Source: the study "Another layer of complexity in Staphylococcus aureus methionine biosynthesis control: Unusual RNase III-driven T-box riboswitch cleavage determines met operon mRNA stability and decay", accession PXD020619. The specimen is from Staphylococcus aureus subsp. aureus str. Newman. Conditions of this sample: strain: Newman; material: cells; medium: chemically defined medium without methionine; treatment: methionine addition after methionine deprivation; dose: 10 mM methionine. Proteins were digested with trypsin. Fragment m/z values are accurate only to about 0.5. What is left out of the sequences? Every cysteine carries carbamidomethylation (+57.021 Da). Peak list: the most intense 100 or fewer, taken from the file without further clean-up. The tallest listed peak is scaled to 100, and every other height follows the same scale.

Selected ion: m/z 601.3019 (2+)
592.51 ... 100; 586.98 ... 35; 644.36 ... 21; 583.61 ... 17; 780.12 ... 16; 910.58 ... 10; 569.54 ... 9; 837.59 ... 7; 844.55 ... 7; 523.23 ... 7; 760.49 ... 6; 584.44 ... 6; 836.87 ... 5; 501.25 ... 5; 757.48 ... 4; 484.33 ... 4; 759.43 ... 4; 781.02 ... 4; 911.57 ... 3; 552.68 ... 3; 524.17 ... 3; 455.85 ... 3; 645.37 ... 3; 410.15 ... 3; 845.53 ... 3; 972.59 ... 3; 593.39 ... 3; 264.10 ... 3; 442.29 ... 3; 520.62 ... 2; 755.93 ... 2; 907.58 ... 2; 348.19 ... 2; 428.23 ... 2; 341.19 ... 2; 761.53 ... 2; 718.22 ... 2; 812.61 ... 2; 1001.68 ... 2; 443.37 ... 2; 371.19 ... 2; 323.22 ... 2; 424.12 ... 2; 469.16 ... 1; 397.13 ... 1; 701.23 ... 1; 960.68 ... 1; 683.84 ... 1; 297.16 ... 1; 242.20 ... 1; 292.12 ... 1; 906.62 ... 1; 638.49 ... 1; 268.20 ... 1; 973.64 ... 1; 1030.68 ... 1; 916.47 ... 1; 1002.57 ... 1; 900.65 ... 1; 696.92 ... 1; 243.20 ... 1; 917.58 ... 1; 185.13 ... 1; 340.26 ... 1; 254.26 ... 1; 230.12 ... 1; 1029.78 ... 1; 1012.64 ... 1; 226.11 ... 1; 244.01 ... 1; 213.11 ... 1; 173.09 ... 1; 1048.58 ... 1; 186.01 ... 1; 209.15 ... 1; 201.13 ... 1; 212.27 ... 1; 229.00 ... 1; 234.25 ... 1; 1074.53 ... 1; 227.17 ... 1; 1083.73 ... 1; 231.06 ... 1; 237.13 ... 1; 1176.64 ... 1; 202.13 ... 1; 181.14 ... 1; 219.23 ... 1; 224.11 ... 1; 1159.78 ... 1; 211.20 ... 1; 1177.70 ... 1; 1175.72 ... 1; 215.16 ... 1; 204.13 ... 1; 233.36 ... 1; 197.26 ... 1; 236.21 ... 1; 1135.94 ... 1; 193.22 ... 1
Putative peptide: QTQSICSELK(+8.01)
Conf.: secure, 99%
Lower-ranked matches: -
PTMs: a heavy SILAC label on K10 | Theoretical neutral mass: 1200.5900 Da | Share of listed intensity explained: 42% | Bond coverage: 5 of 9 | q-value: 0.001 | Source protein: Glycerol kinase (glpK, A6QGJ8) | Taxon: Staphylococcus aureus | Order taken from the database: Q1-T2, S7-K10
Interpreted peaks: 592.51 (precursor-H2O++); 644.36 (y5+); 844.55 (y7+); 757.48 (y6+); 484.33 (y4+); 645.37 (y5+ 13C); 845.53 (y7+ 13C); 972.59 (y8+); 428.23 (b4-NH3+); 973.64 (y8+ 13C)